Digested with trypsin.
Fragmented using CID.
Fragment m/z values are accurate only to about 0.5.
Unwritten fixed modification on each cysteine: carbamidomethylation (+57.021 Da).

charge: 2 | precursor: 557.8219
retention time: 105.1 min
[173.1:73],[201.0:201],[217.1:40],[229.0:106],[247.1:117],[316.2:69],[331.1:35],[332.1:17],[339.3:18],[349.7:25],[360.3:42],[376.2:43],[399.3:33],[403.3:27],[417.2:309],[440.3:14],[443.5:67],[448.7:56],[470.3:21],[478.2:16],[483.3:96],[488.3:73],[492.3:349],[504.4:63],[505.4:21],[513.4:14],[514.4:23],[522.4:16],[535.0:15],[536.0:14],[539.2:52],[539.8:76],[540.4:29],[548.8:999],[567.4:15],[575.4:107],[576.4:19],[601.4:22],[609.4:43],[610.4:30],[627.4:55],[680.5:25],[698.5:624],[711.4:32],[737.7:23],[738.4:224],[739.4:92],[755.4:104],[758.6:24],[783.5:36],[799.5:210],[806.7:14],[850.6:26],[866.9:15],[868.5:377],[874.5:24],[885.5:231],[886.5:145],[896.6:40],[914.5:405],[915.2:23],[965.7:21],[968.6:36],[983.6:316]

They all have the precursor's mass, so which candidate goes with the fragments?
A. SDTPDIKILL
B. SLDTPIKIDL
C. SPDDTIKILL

Result: B, SLDTPIKIDL. b and y ions matched in the spectrum: 3 for A, 17 for B and 3 for C.

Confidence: 99%
Ions assigned:
m/z 548.8: p-H2O++
m/z 698.5: y6+
m/z 914.5: y8+
m/z 868.5: b8+
m/z 492.3: b9++
m/z 983.6: b9+
m/z 417.2: b4+
m/z 738.4: b7-NH3+
m/z 799.5: y7+
m/z 201.0: b2+
m/z 247.1: y2+
m/z 755.4: b7+
m/z 483.3: b9-H2O++
m/z 739.4: b7-NH3+ isotope
m/z 173.1: a2+
m/z 488.3: y4+
m/z 316.2: b3+
m/z 627.4: b6+
m/z 609.4: b6-H2O+
m/z 360.3: y3+
m/z 896.6: y8-H2O+
m/z 399.3: b4-H2O+
m/z 850.6: b8-H2O+
m/z 680.5: y6-H2O+
m/z 349.7: y6++
m/z 601.4: y5+
m/z 470.3: y4-H2O+